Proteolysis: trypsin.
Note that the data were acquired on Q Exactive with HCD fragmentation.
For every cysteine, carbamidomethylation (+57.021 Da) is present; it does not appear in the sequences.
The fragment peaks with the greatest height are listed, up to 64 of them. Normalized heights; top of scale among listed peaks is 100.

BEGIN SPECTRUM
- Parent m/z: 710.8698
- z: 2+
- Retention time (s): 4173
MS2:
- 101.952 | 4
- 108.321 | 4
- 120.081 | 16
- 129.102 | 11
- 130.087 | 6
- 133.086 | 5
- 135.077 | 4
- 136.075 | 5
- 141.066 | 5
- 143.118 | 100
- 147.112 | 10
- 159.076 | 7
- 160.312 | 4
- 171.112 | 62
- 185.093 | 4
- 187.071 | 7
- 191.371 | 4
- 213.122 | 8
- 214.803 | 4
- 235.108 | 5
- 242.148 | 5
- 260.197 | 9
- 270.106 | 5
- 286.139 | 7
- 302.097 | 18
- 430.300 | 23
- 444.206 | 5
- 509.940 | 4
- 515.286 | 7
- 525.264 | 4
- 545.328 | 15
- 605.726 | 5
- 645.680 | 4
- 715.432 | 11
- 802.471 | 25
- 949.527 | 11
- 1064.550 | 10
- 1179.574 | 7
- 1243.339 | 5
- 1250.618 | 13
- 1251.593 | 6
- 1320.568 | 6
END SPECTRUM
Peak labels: 147.112 (y1), 260.197 (y2), 430.300 (y4), 545.328 (y5), 715.432 (y7), 802.471 (y8), 949.527 (y9), 1064.550 (y10), 1179.574 (y11), 1250.618 (y12), 171.112 (b2), 242.148 (b3), 129.102 (y1-H2O), 130.087 (y1-NH3), 143.118 (a2), 141.066 (SA-H2O internal), 159.076 (SA internal), 187.071 (AD internal), 235.108 (FS internal), 286.139 (VAD internal), 302.097 (ADD internal), 120.081 (Imm-F)
Possible sequences:
1. AVADDFSAVDGIIK 0.99
Theoretical neutral mass: 1419.7246 Da; Explained intensity: 80%; Backbone bonds with an ion: 10 of 13; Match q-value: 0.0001; Residues whose order the peaks leave open: A1-V2, A8-V9, G11-I12